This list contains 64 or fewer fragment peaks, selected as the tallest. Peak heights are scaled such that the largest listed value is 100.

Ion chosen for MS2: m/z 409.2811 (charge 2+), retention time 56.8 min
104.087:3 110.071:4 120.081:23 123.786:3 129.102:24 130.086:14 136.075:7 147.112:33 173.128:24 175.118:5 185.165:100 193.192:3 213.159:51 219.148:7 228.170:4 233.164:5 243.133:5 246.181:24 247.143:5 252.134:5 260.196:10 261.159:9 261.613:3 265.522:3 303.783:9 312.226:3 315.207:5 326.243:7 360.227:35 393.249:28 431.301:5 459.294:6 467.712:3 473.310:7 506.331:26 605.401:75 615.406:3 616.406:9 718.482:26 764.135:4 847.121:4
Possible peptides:
1. VLVLFVK (0.99)
PTMs: none
Calculated monoisotopic mass: 816.5473 Da
Precursor error: +0.4 ppm
Share of listed intensity explained: 81%
Backbone bonds with an ion: 6 of 6
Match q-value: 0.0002
Protein match: Uncharacterized protein LOC116295210 (LOC116295210, A0A6P8HR35)
Protein positions: 4-10
Marked peaks:
120.081  Imm-F
129.102  y1-H2O
130.086  y1-NH3
147.112  y1
185.165  a2
213.159  b2
219.148  int. FV-CO
228.170  y2-H2O
233.164  int. LF-CO
246.181  y2
247.143  int. FV
261.159  int. LF
312.226  b3
326.243  int. LVL
360.227  int. VLF
393.249  y3
459.294  int. VLFV
473.310  int. LVLF
506.331  y4
605.401  y5
718.482  y6

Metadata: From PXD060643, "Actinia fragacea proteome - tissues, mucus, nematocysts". Sample: Actinia fragacea. Sample details: material: nematocysts; extract: SDT buffer protein extract, trypsin digest. The protease here was trypsin. These spectra were measured on Q Exactive HF.